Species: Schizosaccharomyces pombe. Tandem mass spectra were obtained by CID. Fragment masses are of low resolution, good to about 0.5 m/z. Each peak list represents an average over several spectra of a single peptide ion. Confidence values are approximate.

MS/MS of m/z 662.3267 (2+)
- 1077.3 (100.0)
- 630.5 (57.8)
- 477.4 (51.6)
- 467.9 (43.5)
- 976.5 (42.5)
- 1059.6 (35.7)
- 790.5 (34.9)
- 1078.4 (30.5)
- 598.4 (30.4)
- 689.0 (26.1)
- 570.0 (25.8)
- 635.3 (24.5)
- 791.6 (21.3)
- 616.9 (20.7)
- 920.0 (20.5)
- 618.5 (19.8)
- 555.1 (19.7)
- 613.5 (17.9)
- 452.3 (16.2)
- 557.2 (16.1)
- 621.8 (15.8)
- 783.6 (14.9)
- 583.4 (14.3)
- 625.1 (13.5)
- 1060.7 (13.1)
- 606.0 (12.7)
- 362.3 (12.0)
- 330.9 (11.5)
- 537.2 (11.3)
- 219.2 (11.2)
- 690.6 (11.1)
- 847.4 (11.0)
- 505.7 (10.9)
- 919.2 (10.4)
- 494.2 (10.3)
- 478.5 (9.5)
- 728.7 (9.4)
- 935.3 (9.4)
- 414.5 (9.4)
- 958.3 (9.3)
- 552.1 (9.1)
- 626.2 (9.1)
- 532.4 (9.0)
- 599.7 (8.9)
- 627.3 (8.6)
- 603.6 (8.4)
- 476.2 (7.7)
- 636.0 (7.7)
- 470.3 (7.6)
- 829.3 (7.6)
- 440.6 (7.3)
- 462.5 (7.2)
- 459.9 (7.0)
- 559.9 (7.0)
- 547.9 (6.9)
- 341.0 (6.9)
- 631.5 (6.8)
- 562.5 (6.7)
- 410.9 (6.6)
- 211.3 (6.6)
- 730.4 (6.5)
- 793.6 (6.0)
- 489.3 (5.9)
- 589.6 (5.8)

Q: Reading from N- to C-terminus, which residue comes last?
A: Lysine (K).

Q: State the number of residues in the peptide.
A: A total of 12 residues.

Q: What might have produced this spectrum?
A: M[+15.9949]VTGETLVDSQK - 99%

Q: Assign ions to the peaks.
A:
| m/z | ion |
|---|---|
| 1077.3 | y10 |
| 477.4 | y4 |
| 976.5 | y9 |
| 790.5 | y7 |
| 1078.4 | y10+i |
| 635.3 | b6 |
| 791.6 | y7+i |
| 362.3 | y3 |
| 219.2 | a2 |
| 847.4 | b8 |
| 478.5 | y4+i |
| 829.3 | b8-H2O |
| 730.4 | b7-H2O |

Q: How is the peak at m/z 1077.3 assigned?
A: m/z 1077.3 = y10; the last 10 residues (TGETLVDSQK), charge 1+.

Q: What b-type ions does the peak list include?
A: b6 and b8.

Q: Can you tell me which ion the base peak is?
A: m/z 1077.3 is labelled y10, which refers to the last 10 residues (TGETLVDSQK), charge 1+.

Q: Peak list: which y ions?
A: y3, y4, y7, y9 and y10.